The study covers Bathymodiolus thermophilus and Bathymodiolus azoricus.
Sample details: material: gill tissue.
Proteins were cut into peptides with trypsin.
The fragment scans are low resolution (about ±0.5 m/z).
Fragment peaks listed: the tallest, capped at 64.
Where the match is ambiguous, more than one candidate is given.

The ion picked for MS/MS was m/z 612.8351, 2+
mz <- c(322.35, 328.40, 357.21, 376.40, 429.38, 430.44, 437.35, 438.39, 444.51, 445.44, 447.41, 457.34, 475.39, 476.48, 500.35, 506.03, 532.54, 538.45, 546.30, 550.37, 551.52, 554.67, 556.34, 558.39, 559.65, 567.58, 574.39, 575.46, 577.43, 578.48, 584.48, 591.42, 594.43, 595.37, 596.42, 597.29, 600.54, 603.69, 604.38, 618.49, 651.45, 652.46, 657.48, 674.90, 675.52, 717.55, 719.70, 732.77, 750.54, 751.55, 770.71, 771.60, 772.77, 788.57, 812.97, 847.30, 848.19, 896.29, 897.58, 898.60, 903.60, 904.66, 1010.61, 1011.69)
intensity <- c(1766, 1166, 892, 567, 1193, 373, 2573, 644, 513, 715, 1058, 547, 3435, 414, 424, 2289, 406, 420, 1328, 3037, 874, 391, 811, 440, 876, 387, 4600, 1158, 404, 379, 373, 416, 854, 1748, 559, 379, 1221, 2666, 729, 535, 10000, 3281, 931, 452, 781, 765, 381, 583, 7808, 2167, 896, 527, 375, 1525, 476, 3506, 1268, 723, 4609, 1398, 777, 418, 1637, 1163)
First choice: VDLFVTLDFR - 0.99
Precursor mass error: +0.5 ppm; Bond coverage: 7 of 9; Measured neutral mass: 1223.656 Da; Order not shown by the fragments: V1-D2, F9-R10
Peaks accounted for:
322.35 → y2
328.40 → b3
437.35 → y3
438.39 → y3 isotope
447.41 → a4
457.34 → b4-H2O
475.39 → b4
476.48 → b4 isotope
506.03 → y8++
550.37 → y4
551.52 → y4 isotope
556.34 → b5-H2O
574.39 → b5
575.46 → b5 isotope
651.45 → y5
652.46 → y5 isotope
657.48 → b6-H2O
675.52 → b6
750.54 → y6
751.55 → y6 isotope
788.57 → b7
897.58 → y7
898.60 → y7 isotope
903.60 → b8
904.66 → b8 isotope
1010.61 → y8
1011.69 → y8 isotope